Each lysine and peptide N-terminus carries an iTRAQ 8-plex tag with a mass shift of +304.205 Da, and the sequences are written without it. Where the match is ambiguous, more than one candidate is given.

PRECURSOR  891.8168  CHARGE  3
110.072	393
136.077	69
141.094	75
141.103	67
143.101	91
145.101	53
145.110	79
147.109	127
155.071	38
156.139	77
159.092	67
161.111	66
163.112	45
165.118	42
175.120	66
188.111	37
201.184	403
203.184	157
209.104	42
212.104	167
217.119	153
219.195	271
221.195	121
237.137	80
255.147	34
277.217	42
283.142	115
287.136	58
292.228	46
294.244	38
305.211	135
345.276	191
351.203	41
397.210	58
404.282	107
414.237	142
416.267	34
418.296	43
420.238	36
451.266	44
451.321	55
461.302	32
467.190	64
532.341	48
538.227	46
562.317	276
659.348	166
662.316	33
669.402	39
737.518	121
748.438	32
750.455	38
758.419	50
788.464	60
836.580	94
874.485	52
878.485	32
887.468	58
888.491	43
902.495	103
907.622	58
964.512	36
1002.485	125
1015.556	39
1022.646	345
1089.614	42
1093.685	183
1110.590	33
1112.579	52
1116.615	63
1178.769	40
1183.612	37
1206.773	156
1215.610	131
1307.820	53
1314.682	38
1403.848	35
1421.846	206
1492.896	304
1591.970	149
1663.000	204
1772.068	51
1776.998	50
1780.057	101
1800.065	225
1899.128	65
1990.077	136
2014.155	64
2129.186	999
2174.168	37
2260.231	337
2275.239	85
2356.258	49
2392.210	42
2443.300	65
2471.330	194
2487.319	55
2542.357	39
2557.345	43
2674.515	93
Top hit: KVADALTNAVAHVDDMPNAL
How sure: very strong
Matched intensity: 49%
Bonds covered: 18 of 19
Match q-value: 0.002
Species: Homo sapiens
Neutral mass: 2672.429 Da
Peptide ends: one end was not made by the enzyme
Peaks accounted for: 110.072 = H immonium, 209.104 = int. AH, 212.104 = int. PN, 237.137 = int. HV, 283.142 = int. PNA, 287.136 = int. TNA, 305.211 = tag ion, 397.210 = y4-NH3, 414.237 = y4, 467.190 = int. HVDD, 737.518 = b1, 836.580 = b2, 907.622 = b3, 1022.646 = b4, 1093.685 = b5, 1178.769 = a6, 1206.773 = b6, 1307.820 = b7, 1403.848 = b8-H2O, 1421.846 = b8, 1492.896 = b9, 1591.970 = b10, 1663.000 = b11, 1772.068 = a12, 1800.065 = b12, 1899.128 = b13, 2014.155 = b14, 2129.186 = b15, 2260.231 = b16, 2471.330 = b18, 2542.357 = b19

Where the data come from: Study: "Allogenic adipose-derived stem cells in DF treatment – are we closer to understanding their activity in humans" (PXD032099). Organism: Homo sapiens. Sample details: material: wound scraping; clinical group: neuropathic diabetic foot ulcer. Cleaved with trypsin. Spectra from Q Exactive. Charge deconvolution was applied to those fragments whose charge was readable.